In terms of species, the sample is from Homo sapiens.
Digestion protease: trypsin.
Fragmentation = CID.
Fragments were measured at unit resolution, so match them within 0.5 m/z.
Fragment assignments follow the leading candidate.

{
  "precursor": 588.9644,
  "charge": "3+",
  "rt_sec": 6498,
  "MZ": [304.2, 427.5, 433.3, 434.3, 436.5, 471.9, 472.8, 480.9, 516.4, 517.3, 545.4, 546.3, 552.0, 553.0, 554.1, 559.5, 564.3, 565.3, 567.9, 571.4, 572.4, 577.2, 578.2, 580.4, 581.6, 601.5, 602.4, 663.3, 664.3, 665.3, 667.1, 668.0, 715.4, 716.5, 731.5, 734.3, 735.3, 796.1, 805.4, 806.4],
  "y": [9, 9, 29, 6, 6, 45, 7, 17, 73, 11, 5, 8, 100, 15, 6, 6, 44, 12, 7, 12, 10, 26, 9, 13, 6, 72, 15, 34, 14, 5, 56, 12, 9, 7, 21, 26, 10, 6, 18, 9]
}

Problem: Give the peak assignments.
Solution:
  304.2 y2
  433.3 y3
  564.3 y4
  663.3 y5
  734.3 y6
  805.4 y7
  715.4 b4
  480.9 b7(2+)
  516.4 b8(2+)
  552.0 b9(2+)
  601.5 b10(2+)
  667.1 b11(2+)
  731.5 b12(2+)
  796.1 b13(2+)
  546.3 y4-18
  471.9 b7-18(2+)
  434.3 y3 iso1
  565.3 y4 iso1
  664.3 y5 iso1
  735.3 y6 iso1
  806.4 y7 iso1

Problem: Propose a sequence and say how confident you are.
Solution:
1. [TMT6plex]-DWALSSAAAVMEER (99%)

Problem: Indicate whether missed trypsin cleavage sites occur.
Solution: None were missed.

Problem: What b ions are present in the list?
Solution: b4, b7, b8, b9, b10, b11, b12 and b13.

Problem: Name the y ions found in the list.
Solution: y2, y3, y4, y5, y6 and y7.

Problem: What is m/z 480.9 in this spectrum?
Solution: m/z 480.9: b7(2+), the first 7 residues (DWALSSA), charge 2+.